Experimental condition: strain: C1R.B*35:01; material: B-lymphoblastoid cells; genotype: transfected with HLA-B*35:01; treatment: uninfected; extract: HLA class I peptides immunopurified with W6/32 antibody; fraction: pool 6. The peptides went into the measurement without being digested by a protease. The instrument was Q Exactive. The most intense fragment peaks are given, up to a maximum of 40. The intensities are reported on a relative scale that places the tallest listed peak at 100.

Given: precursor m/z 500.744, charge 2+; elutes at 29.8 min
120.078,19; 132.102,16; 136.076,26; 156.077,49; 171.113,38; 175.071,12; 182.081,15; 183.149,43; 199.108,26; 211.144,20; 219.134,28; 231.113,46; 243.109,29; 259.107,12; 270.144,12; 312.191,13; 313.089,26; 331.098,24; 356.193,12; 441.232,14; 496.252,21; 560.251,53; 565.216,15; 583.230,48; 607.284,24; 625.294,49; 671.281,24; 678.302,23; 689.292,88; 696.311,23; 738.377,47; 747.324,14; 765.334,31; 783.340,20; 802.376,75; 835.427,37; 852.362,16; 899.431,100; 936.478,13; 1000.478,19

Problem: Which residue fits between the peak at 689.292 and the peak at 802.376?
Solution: A difference of 113.084 is observed; it matches leucine or isoleucine (L/I), residue mass 113.084.

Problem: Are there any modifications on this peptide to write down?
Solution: Yes. Reportable: oxidation on M6.

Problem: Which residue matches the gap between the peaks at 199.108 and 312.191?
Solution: Delta = 113.083; match: leucine or isoleucine (L/I) (residue mass 113.084).

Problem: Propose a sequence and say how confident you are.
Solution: TPIEGM[+15.9949]LSH 0.99

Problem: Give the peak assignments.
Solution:
ion	m/z
y1	156.077
a2	171.113
internal PI-CO	183.149
b2	199.108
internal PI	211.144
y2	243.109
b3	312.191
y3	356.193
b4	441.232
y5-CH4SO	496.252
y5	560.251
y6-CH4SO	625.294
y6-H2O	671.281
y6	689.292
y7-CH4SO	738.377
y7	802.376
y8-CH4SO	835.427
y8	899.431
precursor	1000.478

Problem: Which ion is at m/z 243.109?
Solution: That's y2 at m/z 243.109, in other words the last 2 residues (SH), charge 1+.

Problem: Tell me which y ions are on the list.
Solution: y1, y2, y3, y5, y6, y7 and y8.